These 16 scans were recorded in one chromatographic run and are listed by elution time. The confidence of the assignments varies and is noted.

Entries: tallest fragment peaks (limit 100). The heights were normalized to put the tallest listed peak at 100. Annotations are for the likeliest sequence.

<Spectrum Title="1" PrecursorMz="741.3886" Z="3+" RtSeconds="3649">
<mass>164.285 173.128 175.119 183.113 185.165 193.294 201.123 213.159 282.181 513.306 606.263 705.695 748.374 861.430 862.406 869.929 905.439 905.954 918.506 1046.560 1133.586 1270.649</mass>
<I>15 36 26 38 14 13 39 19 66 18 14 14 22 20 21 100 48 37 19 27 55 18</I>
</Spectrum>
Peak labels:
173.13,a2
175.12,y1
183.11,b2-H2O
185.17,int VI-CO
201.12,b2
213.16,int VI
282.18,b3-H2O
606.26,int PEQNH
748.37,y14-NH3²⁺
869.93,y16²⁺
905.44,y17²⁺
918.51,y8
1046.56,y10
1133.59,y11
1270.65,y12
Best hit: VTVIAPEQNHSGASNSLTLQR, probability 90%
Formula: C93H156N30O33
Neutral mass: 2221.144 Da
Residues whose order the peaks leave open: V1-T2, V3-I4, P6-N9, G12-A13, S14-Q20

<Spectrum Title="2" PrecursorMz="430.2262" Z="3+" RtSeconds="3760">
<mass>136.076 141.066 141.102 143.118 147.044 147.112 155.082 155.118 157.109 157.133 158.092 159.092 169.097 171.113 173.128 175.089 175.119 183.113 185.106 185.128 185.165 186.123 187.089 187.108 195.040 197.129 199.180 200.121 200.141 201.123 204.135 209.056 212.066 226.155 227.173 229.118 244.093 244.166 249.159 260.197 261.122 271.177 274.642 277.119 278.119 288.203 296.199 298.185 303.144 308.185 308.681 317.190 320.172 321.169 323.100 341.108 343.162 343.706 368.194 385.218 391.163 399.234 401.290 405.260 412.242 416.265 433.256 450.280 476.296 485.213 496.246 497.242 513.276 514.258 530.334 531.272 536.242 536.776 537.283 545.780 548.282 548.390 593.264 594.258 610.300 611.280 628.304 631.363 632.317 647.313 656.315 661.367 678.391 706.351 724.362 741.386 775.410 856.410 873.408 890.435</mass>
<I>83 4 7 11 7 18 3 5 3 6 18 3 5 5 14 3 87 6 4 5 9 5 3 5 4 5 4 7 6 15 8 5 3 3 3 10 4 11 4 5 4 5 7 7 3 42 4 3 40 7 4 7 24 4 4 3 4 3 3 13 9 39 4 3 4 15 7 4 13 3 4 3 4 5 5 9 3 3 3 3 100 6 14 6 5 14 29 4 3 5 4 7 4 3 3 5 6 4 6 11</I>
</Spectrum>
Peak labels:
136.08,imm(Y)
157.11,y1-H2O
158.09,y1-NH3
175.12,y1
200.12,y3²⁺
201.12,int LD-CO
229.12,int LD
271.18,y2-NH3
274.64,b4²⁺
288.20,y2
303.14,b2-NH3
320.17,b2
341.11,int NDQ[-17.0265]
343.16,int DLN
385.22,int RLD
399.23,y3
405.26,a3
433.26,b3
496.25,y4-H2O
514.26,y4
548.28,b4
610.30,y5-H2O
611.28,y5-NH3
628.30,y5
661.37,b5
724.36,y6-NH3
741.39,y6
775.41,b6
856.41,y7
873.41,b7-NH3
890.44,b7
Best hit: YRLDLNDQ[-17.0265]LR, probability 65%; YRLDLN[-17.0265]DQLR, probability 5%
Neutral mass: 1287.657 Da

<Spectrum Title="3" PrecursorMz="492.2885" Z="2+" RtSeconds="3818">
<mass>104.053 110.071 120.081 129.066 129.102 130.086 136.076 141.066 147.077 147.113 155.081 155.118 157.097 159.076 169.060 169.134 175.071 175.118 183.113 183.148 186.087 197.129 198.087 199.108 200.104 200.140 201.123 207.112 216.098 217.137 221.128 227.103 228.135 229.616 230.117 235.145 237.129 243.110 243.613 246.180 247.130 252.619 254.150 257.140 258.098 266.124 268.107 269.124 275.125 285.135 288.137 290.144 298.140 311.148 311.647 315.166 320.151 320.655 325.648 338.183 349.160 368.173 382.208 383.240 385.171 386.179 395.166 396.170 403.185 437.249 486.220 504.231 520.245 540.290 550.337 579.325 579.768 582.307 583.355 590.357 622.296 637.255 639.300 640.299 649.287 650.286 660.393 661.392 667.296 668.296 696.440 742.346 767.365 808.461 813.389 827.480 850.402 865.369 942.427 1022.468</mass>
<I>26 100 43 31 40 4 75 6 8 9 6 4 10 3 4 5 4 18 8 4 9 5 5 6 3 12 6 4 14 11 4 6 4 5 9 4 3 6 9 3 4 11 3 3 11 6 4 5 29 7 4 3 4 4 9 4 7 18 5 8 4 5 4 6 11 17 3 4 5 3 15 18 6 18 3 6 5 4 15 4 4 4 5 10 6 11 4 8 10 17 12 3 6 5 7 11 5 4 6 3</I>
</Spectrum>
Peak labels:
104.05,imm(M)
110.07,imm(H)
129.10,a2
130.09,y1-NH3
147.11,y1
157.10,b2
246.18,y2
288.14,b3
338.18,int SLH
383.24,y3
437.25,int SLHV
583.36,y5
696.44,y6
827.48,y7
Best hit: GVMLSLHVK, probability 75%
Neutral mass: 982.562 Da

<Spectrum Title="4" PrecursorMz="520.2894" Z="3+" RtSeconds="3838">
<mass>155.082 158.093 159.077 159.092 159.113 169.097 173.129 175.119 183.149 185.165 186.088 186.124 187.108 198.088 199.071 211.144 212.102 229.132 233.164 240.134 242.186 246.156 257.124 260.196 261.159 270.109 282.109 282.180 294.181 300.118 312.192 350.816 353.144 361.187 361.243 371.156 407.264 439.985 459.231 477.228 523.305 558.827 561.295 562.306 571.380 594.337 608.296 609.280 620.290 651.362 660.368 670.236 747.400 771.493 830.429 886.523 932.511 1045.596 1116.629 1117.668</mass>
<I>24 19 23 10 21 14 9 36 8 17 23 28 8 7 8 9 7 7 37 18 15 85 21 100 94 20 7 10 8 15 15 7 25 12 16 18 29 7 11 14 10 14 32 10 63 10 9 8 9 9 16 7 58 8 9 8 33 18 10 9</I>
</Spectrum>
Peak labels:
158.09,y1-NH3
159.08,b2
175.12,y1
229.13,y2-NH3
240.13,b3-H2O
246.16,y2
257.12,int NAA
361.19,y3
523.31,y9²⁺
558.83,y10²⁺
561.30,y5
594.34,y11²⁺
651.36,y12²⁺
660.37,y6
747.40,y7
932.51,y8
1045.60,y9
1116.63,y10
Best hit: ASVNAALK[+57.0215]SVSLDAR, probability 90%
Formula: C65H115N21O23
Neutral mass: 1557.846 Da
Residues whose order the peaks leave open: A1-S2, S11-L12

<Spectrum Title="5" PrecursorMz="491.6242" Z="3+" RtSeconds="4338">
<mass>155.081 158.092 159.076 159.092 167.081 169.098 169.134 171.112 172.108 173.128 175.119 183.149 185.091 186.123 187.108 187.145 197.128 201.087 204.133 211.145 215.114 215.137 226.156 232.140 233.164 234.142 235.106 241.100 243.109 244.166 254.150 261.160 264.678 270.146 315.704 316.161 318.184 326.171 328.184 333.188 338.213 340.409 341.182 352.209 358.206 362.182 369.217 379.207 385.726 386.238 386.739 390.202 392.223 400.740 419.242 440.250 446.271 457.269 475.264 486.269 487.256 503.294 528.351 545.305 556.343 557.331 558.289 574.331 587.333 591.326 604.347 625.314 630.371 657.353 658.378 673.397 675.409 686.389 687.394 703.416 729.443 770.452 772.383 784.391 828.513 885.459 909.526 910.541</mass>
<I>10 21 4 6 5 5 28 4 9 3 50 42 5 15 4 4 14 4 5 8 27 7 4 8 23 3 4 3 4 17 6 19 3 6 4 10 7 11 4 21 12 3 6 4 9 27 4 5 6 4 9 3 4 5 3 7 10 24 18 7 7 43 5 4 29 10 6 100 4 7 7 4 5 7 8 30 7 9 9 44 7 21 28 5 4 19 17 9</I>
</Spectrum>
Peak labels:
158.09,y1-NH3
159.08,int GT
169.13,int PV-CO
171.11,int AV
173.13,a2
175.12,y1
197.13,int PV
316.16,y3-NH3
333.19,y3
352.21,b6²⁺
358.21,int TK[+57.0215]A
369.22,b3-NH3
385.73,y8²⁺
386.24,b3
392.22,b7-NH3²⁺
400.74,b7²⁺
440.25,b4-NH3
446.27,y4
457.27,b4
486.27,y5-NH3
503.29,y5
528.35,a5
556.34,b5
574.33,y6
673.40,y7
686.39,b6-NH3
687.39,y13²⁺
703.42,b6
770.45,y8
Best hit: VTK[+57.0215]AVFPVAGLGTR, probability 65%; [+57.0215]-VTKAVFPVAGLGTR, probability 10%
Neutral mass: 1471.851 Da

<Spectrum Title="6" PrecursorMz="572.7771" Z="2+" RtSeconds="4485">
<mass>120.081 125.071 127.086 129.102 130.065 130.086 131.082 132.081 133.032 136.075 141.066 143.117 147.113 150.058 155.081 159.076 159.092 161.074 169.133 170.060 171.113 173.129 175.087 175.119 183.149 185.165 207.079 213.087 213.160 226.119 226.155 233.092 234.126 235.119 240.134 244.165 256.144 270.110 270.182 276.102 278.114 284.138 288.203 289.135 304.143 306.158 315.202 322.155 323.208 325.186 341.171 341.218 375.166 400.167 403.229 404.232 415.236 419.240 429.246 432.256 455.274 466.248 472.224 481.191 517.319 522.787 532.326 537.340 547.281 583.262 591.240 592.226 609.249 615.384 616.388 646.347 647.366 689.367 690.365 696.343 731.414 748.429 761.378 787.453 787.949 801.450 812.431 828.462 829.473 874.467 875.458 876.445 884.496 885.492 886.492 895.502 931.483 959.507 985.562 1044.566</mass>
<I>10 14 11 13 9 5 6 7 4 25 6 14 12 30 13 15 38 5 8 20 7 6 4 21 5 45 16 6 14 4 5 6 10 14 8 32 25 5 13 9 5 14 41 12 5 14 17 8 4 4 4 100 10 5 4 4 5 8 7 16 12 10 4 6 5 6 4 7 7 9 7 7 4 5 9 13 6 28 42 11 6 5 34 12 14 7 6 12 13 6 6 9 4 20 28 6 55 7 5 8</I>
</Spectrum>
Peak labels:
136.08,imm(Y)
150.06,y1
207.08,y2
278.11,b2
375.17,b3
583.26,b5
696.34,b6
Best hit: YNPHALIEGM, probability 70%
Neutral mass: 1143.540 Da

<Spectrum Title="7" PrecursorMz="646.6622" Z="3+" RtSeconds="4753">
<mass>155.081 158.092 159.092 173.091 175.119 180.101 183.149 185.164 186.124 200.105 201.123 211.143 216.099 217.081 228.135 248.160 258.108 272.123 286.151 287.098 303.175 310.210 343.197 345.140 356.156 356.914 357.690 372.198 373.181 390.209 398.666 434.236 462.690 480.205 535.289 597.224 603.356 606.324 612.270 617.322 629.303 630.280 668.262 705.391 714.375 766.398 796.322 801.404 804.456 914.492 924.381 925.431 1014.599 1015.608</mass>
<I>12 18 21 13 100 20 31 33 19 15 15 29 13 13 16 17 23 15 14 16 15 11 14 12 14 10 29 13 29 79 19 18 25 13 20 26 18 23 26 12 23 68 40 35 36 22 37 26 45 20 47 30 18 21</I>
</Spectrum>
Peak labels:
159.09,imm(W)
217.08,b2
248.16,y2
310.21,int PLV
398.67,b7²⁺
434.24,y3
462.69,b8²⁺
535.29,y4
597.22,b5
606.32,y5
668.26,b6
705.39,y6
796.32,b7
804.46,y7
924.38,b8
1014.60,y9
1015.61,y9 iso1
Best hit: N[+0.9840]TDHQAQQPLVVATWTK, probability 85%; NTDHQ[+0.9840]AQQPLVVATWTK, probability 10%
Formula: C85H132N24O28
Neutral mass: 1936.965 Da
Residues whose order the peaks leave open: N1-T2, D3-Q5, P9-L10, T16-K17

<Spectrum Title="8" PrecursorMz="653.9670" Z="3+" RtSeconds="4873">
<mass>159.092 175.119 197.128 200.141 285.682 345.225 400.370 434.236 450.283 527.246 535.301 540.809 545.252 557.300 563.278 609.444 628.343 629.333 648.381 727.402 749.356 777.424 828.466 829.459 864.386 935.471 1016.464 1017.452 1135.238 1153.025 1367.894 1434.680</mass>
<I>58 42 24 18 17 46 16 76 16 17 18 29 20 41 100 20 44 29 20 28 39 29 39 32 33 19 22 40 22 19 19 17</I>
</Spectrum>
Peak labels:
159.09,imm(W)
175.12,y1
200.14,a3
434.24,y4
535.30,b6
563.28,y5
648.38,b7
749.36,y6
777.42,b8
864.39,y7
Best hit: GGLLHGIEN[+0.9840]GM[+15.9949]DWETTGR, probability 90%
Formula: C82H126N24O30S
Neutral mass: 1958.879 Da
Residues whose order the peaks leave open: G1-G6, N9-M11, T15-G17

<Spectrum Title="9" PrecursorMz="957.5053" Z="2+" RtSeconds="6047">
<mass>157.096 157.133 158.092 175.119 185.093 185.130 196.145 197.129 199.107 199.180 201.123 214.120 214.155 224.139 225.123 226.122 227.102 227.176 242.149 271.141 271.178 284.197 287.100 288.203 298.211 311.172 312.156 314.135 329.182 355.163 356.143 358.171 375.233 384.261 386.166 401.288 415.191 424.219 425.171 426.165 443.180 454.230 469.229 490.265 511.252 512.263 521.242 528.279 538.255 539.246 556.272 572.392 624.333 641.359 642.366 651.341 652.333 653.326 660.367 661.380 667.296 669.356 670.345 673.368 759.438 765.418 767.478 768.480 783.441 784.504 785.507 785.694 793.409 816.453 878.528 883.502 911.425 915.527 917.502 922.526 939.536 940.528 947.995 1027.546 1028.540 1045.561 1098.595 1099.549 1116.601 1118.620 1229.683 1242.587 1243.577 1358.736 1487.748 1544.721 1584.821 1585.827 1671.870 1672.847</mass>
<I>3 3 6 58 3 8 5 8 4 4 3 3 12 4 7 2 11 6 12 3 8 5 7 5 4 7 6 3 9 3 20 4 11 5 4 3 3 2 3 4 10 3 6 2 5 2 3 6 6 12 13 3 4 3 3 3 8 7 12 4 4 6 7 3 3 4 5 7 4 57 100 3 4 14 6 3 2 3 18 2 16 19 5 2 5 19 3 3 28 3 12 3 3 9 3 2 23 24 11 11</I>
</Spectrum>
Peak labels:
158.09,y1-NH3
175.12,y1
214.12,int GVG
214.16,a2
224.14,b2-H2O
225.12,b2-NH3
242.15,b2
311.17,b3-H2O
312.16,b3-NH3
314.14,int SPE
329.18,b3
356.14,int PEE
358.17,int AQTG
375.23,y3
469.23,int PEEL
490.27,y4
538.26,b5-NH3
642.37,y6-H2O
660.37,y6
667.30,b6-NH3
759.44,y7
816.45,y8
917.50,y9
948.00,p-H2O²⁺
1027.55,y10-H2O
1028.54,y10-NH3
1045.56,y10
1098.60,y11-H2O
1116.60,y11
1229.68,y12
1358.74,y13
1487.75,y14
1584.82,y15
1585.83,y15 iso1
1671.87,y16
Best hit: QLSPEELAQTGVGLDTVR isolated at M+1, probability 99%
Formula: C81H137N23O30
Neutral mass: 1912.996 Da (M+1 peak)
Residues whose order the peaks leave open: Q1-L2, G13-L14, T16-V17

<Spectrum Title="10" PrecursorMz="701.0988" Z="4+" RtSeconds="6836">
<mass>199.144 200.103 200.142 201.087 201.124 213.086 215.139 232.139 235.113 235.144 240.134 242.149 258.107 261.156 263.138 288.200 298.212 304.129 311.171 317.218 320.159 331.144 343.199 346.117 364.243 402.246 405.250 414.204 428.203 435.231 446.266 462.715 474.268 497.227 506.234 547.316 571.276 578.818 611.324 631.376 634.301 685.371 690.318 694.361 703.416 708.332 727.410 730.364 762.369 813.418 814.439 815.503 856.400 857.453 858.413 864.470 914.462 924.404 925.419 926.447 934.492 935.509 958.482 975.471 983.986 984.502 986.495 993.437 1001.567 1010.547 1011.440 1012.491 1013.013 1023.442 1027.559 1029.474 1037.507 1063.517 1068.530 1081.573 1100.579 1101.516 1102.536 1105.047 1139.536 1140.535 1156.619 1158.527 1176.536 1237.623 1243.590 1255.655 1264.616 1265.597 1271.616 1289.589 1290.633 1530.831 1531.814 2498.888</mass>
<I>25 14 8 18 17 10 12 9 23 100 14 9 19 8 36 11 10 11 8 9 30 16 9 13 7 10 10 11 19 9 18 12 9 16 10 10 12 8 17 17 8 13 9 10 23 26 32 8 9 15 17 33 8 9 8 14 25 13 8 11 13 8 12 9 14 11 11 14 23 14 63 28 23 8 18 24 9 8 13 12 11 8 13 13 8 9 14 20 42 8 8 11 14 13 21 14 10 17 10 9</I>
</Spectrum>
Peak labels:
235.14,a2
263.14,b2
317.22,y3
320.16,b3
331.14,int GIC[+57.0215]
343.20,y6-NH3²⁺
346.12,int C[+57.0215]GQ
446.27,y4
631.38,y5
815.50,y7
983.99,y17²⁺
1001.57,y8
1105.05,y20²⁺
1176.54,y21-NH3²⁺
1271.62,b23²⁺
1530.83,y13
Best hit: YVGIC[+57.0215]GQGPSDHPDFAVWLAK[+57.0215]EGIK, probability 40%
Neutral mass: 2800.366 Da

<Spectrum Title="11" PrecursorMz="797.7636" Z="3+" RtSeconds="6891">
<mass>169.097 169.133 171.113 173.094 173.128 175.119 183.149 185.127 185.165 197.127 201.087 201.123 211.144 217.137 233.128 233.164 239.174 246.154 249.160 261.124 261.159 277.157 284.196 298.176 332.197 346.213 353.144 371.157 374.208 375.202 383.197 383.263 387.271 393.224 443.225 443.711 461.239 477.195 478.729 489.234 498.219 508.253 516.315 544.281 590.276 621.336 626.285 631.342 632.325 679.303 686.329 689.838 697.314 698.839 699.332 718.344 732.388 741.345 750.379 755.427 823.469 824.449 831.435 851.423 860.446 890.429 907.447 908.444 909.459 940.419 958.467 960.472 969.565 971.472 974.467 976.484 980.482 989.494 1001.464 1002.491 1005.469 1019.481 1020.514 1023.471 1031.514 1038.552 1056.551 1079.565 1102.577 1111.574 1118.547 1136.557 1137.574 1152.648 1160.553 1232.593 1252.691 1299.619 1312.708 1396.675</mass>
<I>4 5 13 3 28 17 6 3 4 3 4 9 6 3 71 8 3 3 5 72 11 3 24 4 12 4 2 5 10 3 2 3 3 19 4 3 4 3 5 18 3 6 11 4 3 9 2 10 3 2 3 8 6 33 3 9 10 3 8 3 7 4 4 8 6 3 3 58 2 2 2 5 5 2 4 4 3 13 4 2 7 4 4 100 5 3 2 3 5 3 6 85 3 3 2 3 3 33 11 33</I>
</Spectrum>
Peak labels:
171.11,b2
175.12,y1
284.20,b3
383.26,b4
387.27,y3
516.32,y4
631.34,y5
732.39,y6
860.45,y7
971.47,y8-H2O
989.49,y8
1079.57,b11
1102.58,y9
1312.71,y11
Best hit: AVLVPVGEDQAPLIEQTN[+0.9840]EIVR, probability 90%
Formula: C105H175N27O36
Neutral mass: 2390.269 Da
Residues whose order the peaks leave open: A1-V2, P5-A11, P12-L13, I20-V21

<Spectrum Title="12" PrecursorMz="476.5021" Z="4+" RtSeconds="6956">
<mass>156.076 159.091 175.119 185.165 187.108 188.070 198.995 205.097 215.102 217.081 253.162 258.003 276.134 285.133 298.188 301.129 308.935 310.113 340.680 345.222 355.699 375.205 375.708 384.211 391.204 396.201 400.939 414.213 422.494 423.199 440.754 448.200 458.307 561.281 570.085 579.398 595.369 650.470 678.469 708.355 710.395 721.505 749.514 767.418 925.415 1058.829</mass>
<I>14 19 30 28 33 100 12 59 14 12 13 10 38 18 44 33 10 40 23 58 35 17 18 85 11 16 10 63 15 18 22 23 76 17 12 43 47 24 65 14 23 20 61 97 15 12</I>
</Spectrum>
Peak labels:
175.12,y1
187.11,int DV-CO
215.10,int DV
217.08,int TD
285.13,int HF
298.19,y5²⁺
301.13,int YH
310.11,int GN[+0.9840]H
345.22,y3
355.70,y6²⁺
384.21,y7²⁺
396.20,b3-H2O
414.21,b3
423.20,int IGN[+0.9840]H
440.75,y8²⁺
448.20,int YHF
458.31,y4
561.28,b4
595.37,y5
708.36,b5
710.40,y6
767.42,y7
Best hit: LYHFFTDVIGN[+0.9840]HLGLR, probability 99%
Formula: C90H131N23O23
Neutral mass: 1901.979 Da
Residues whose order the peaks leave open: L1-H3, T6-V8, G14-L15

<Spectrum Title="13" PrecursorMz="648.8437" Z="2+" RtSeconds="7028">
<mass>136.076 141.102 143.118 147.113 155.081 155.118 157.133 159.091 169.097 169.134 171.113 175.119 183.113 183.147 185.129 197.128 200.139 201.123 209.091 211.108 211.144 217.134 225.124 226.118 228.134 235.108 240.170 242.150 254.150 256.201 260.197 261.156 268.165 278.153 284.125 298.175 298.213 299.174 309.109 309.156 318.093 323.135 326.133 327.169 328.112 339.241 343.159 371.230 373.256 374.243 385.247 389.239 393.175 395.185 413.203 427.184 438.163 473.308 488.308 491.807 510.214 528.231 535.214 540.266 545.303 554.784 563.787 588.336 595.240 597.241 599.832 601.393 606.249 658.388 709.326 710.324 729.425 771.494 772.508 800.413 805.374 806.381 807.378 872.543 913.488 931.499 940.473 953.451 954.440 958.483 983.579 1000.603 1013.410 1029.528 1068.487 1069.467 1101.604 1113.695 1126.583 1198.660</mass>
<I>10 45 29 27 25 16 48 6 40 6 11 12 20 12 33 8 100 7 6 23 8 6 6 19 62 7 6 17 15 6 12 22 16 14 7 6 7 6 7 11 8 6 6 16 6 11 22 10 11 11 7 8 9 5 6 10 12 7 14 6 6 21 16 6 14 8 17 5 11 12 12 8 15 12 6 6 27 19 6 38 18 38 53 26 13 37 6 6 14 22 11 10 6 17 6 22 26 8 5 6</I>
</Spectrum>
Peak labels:
143.12,a2
147.11,y1
171.11,b2
240.17,a3
261.16,y2
268.17,b3
374.24,y3
473.31,y4
554.78,y11-H2O²⁺
563.79,y11²⁺
588.34,y5
800.41,y7
940.47,y9-H2O
958.48,y9
1029.53,y10
1126.58,y11
Best hit: VAPAGTPDDVINK, probability 99%
Formula: C56H93N15O20
Neutral mass: 1295.673 Da
Termini: one end was not made by the enzyme
Residues whose order the peaks leave open: V1-A2, G5-T6, P7-D8

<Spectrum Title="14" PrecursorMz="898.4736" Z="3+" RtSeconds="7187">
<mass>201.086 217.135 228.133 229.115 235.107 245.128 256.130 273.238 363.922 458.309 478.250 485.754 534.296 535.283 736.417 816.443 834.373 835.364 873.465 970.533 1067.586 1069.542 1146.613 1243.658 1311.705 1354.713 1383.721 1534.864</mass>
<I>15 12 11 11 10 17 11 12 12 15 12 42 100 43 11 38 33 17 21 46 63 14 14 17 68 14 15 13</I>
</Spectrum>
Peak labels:
201.09,b2
217.14,int PF-CO
245.13,int PF
256.13,int PAS
458.31,y4
534.30,y11²⁺
970.53,y10
1067.59,y11
1311.71,y13
Best hit: AEPASGGRPISM[+15.9949]VLPFPPGGSVDIVAR, probability 90%
Formula: C119H193N33O36S
Neutral mass: 2692.399 Da
Termini: one end was not made by the enzyme
Residues whose order the peaks leave open: A1-E2, P3-L14, P15-F16, P18-D23, I24-R27

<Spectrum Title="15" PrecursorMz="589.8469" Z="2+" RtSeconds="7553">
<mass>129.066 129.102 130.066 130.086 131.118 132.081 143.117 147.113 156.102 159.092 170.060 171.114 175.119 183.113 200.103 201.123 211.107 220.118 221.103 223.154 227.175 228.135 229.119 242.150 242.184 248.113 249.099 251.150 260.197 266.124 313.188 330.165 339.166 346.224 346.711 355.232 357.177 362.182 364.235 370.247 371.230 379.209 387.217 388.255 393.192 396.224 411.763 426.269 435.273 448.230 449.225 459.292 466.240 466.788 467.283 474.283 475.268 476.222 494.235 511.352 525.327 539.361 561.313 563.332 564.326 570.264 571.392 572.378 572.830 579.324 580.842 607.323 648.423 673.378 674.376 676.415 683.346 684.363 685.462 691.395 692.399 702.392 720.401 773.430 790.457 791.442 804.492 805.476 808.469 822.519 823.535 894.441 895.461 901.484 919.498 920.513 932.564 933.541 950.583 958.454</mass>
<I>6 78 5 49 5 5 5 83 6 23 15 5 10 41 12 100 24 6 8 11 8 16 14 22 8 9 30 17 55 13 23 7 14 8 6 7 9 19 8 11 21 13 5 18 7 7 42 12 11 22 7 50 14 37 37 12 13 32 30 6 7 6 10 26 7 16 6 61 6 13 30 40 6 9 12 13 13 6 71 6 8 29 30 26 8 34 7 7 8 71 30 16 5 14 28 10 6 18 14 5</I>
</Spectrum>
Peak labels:
129.10,y1-H2O
130.09,y1-NH3
147.11,y1
200.10,int AQ
201.12,a2
211.11,b2-H2O
223.15,int HL-CO
227.18,int LL
228.14,int VQ
229.12,b2
242.15,int QL
242.18,y2-H2O
251.15,int HL
260.20,y2
266.12,int QH
313.19,int LAQ
339.17,b3-H2O
357.18,b3
364.24,int HLL
370.25,y3-H2O
371.23,y3-NH3
379.21,int QHL
387.22,b7-H2O²⁺
388.26,y3
396.22,b7²⁺
411.76,y7²⁺
426.27,int LLAQ
435.27,int HLLA
459.29,y4
466.24,a4
467.28,y8-NH3²⁺
476.22,b4-H2O
494.24,b4
525.33,y9²⁺
572.38,y5
579.32,a5
580.84,p-H2O²⁺
607.32,b5
685.46,y6
702.39,b6-H2O
720.40,b6
773.43,b7-H2O
791.44,b7
822.52,y7
901.48,b8-H2O
919.50,b8
950.58,y8
Best hit: EVQHLLAQLK, probability 99%
Formula: C53H91N15O15
Neutral mass: 1177.679 Da
Termini: one end was not made by the enzyme
Residues whose order the peaks leave open: none

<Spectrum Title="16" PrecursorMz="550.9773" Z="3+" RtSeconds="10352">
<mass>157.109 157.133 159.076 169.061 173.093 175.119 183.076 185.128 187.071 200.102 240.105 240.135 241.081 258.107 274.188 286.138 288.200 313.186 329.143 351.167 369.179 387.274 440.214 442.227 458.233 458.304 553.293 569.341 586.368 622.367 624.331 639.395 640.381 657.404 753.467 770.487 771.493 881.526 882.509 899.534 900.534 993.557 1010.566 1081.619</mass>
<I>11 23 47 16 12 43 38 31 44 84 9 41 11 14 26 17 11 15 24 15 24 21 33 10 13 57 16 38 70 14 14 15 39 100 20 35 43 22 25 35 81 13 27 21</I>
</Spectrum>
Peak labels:
157.11,y1-H2O
157.13,int AL-CO
159.08,a2
169.06,b2-H2O
175.12,y1
185.13,int AL
187.07,b2
200.10,int AQ
258.11,int QE
274.19,y2
286.14,b3
313.19,int LAQ
329.14,int AQE
351.17,b4-H2O
369.18,b4
387.27,y3
440.21,b5
442.23,int LAQE
458.30,y4
553.29,b6
569.34,y5-NH3
586.37,y5
624.33,b7
640.38,y6-NH3
657.40,y6
753.47,y7-NH3
770.49,y7
881.53,y8-H2O
882.51,y8-NH3
899.53,y8
1010.57,y9-NH3
1081.62,y10-NH3
Best hit: DAVT[-18.0106]ALAQELAQAIVR, probability 85%
Formula: C72H123N21O23
Neutral mass: 1649.910 Da
Residues whose order the peaks leave open: D1-A2

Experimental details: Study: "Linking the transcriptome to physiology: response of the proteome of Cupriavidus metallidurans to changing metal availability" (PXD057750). Sample organism: Cupriavidus metallidurans CH34. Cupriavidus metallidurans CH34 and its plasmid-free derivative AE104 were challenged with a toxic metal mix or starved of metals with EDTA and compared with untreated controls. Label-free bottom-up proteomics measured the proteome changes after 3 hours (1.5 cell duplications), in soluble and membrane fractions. Ultrasonication, ultracentrifugation into soluble and membrane fractions, SP3 digestion with trypsin/Lys-C, C18 cleanup; 180 min nanoLC gradient, Orbitrap Exploris 480 with FAIMS, label-free. Experimental condition: medium: Tris-buffered mineral salt medium with sodium gluconate. Proteins were proteolysed with trypsin. Instrument and fragmentation method: Orbitrap Exploris 480, HCD.